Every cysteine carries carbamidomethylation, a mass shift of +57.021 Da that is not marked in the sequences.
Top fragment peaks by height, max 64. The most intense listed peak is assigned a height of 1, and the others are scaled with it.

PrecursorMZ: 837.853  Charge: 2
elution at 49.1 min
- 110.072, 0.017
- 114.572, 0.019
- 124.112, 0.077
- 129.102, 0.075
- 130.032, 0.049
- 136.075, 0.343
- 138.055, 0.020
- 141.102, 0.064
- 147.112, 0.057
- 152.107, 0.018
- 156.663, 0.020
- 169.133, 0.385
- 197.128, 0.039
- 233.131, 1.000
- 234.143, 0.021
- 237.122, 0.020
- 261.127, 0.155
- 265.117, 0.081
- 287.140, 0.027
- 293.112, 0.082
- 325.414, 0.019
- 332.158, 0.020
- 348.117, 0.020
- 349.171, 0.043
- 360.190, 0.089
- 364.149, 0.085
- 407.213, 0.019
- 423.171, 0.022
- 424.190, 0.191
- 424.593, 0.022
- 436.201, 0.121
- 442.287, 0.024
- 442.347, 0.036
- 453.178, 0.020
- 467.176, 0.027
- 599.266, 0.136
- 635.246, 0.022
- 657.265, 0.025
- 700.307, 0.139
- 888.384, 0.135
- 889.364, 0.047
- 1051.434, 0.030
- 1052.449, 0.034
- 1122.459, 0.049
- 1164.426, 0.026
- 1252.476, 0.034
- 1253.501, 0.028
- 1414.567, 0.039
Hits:
1. M[Oxidation]IYEAYGMTYSDSK	almost certain, 99%
Theoretical neutral mass: 1673.6953 Da; From protein: TAXI family TRAP transporter solute receptor (HMPREF9195_02351, A0AA87TDX4); Residues the ladder does not order: M1-I2, G7-M8
Fragment matches:
| m/z | ion |
|---|---|
| 129.102 | y1-H2O+ |
| 136.075 | Y immonium |
| 147.112 | y1+ |
| 197.128 | b2-CH4SO+ |
| 233.131 | a2+ |
| 234.143 | y2+ |
| 237.122 | int(TY-CO) |
| 261.127 | b2+ |
| 265.117 | int(TY) |
| 293.112 | int(YE) |
| 349.171 | y3+ |
| 360.190 | b3-CH4SO+ |
| 364.149 | int(YEA) |
| 423.171 | int(AYGM) |
| 424.190 | b3+ |
| 436.201 | y4+ |
| 453.178 | int(YGMT) |
| 467.176 | int(TYSD) |
| 599.266 | y5+ |
| 700.307 | y6+ |
| 888.384 | y8+ |
| 1051.434 | y9+ |
| 1122.459 | y10+ |
| 1414.567 | y12+ |

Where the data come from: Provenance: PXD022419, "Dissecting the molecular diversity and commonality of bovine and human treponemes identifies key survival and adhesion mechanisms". The sample: material: cell pellet. Protease: trypsin. The spectra were recorded on Q Exactive.